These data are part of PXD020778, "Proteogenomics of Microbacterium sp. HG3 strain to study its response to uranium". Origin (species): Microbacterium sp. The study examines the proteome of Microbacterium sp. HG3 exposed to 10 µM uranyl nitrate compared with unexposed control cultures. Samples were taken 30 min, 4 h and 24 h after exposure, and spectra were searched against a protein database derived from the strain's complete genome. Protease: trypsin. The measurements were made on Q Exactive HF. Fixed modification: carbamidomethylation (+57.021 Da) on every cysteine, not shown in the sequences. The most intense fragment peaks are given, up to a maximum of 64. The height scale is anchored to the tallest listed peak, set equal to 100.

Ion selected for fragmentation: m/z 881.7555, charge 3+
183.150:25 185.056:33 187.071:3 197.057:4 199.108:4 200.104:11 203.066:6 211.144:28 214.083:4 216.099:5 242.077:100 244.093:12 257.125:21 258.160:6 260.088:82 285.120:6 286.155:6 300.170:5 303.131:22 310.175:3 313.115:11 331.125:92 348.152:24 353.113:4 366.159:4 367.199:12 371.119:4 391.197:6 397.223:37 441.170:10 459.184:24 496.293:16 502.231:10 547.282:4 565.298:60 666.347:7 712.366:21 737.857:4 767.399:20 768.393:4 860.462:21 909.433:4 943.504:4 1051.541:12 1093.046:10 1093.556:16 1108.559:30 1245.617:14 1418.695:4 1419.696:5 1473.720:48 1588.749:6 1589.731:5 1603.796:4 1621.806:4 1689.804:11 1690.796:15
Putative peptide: DSGAQPLWVTDPMHGNGITTPTGYK
Confidence: 0.99
Alternatives: none in contention
Mods: none
Formula: C116H175N31O38S
Mass error: +0.4 ppm
Bond coverage: 15 of 24
Precursor neutral mass: 2642.245 Da
Peak assignments: [(183.15, "int PL-CO"), (185.06, "b2-H2O"), (199.11, "int TP"), (200.10, "int AQ"), (203.07, "b2"), (211.14, "int PL"), (216.10, "int SGA"), (242.08, "b3-H2O"), (257.13, "int GAQ"), (258.16, "int WV-CO"), (260.09, "b3"), (286.16, "int WV"), (300.17, "int LW"), (303.13, "a4"), (310.18, "y2"), (313.12, "b4-H2O"), (331.13, "b4"), (366.16, "int PMH"), (367.20, "y3"), (397.22, "int PLW"), (441.17, "b5-H2O"), (459.18, "b5"), (496.29, "int PLWV"), (502.23, "int WVTD"), (547.28, "y5-H2O"), (565.30, "y5"), (666.35, "y6"), (712.37, "int PLWVTD"), (767.40, "y7"), (1051.54, "y10"), (1093.05, "y20²⁺"), (1093.56, "y20²⁺ M+1"), (1108.56, "y11"), (1245.62, "y12"), (1473.72, "y14"), (1588.75, "y15"), (1689.80, "y16"), (1690.80, "y16 M+1")]